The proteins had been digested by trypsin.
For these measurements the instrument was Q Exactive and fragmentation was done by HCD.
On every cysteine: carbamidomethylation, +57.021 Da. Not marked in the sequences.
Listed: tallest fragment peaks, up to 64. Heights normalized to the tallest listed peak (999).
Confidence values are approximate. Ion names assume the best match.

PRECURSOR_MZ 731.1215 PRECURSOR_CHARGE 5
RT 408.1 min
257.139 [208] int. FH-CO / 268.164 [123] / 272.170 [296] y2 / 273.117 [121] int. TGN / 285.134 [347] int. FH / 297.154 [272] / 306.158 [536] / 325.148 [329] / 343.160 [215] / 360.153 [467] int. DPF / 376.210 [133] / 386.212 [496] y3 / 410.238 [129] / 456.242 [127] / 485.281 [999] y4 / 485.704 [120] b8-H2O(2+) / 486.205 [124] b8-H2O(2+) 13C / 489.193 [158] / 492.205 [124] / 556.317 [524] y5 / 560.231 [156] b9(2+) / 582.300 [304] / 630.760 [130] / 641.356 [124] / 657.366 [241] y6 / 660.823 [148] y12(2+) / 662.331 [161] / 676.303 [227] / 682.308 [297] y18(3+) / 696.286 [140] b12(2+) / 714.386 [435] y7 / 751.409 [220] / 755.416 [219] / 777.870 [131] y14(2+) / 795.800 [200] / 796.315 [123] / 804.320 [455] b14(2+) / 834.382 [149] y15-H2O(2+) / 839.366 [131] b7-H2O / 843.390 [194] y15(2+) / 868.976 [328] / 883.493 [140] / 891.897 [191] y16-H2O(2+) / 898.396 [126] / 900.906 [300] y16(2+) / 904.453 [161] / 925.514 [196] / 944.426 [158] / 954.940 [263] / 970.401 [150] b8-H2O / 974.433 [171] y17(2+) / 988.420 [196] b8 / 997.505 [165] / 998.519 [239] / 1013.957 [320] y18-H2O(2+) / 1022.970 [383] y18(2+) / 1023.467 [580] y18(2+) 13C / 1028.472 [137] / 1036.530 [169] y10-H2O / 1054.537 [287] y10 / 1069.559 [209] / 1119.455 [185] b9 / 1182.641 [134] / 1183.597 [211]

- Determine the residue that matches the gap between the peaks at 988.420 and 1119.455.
  The distance between the peaks is 131.035, which fits the residue mass of methionine (M), 131.040.

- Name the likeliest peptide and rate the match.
  1. EKFEHDAMMTGNTDPFDMSFHEGPWGTAVNPR - 0.99